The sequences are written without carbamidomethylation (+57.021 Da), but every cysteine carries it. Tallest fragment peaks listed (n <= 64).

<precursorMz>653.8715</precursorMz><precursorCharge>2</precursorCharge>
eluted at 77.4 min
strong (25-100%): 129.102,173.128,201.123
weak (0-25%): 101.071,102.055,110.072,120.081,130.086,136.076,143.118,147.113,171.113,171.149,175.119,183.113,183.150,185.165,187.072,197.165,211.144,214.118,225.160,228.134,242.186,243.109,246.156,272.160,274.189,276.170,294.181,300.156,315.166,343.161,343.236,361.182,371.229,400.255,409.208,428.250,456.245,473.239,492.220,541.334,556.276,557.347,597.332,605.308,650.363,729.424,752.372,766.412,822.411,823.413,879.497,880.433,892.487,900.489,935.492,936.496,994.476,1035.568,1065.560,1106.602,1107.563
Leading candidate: LKGELPLFDFK
Probability correct: 99%
Mods: none
Molecular formula: C64H99N13O16
Error: -3.7 ppm
Explained intensity: 49%
Bonds covered: 8 of 10
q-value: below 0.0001
Protein match: FAD-binding FR-type domain-containing protein (MXAN_5336, Q1D1I7)
Precursor neutral mass: 1305.728 Da
Order not shown by the fragments: G3-E4, P6-L7
Peak identities: 102.055 E immonium, 120.081 F immonium, 129.102 y1-H2O+, 130.086 y1-NH3+, 147.113 y1+, 225.160 b2-NH3+, 242.186 b2+, 276.170 y2-H2O+, 294.181 y2+, 300.156 int. GEL, 315.166 int. KGE, 400.255 a4+, 409.208 y3+, 428.250 b4+, 473.239 int. PLFD, 541.334 b5+, 556.276 y4+, 597.332 y10++, 766.412 y6+, 879.497 y7+, 1065.560 y9+
Likely interfering peptide: TVLNQFLMDAR, charge 2, m/z 654.34; its peaks: 175.119 y1+, 201.123 b2+, 246.156 y2+, 361.182 y3+, 492.220 y4+, 605.308 y5+, 752.372 y6+, 880.433 y7+, 994.476 y8+, 1107.563 y9+

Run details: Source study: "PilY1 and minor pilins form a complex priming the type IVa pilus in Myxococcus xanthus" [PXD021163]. Species: Myxococcus xanthus DK 1622. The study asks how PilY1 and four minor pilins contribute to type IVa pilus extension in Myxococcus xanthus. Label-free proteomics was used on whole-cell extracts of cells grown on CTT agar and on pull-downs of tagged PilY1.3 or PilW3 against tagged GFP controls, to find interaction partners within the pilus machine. Conditions of this sample: strain: DK1622 derivative. The proteins were cleaved with trypsin. Instrument = Q Exactive.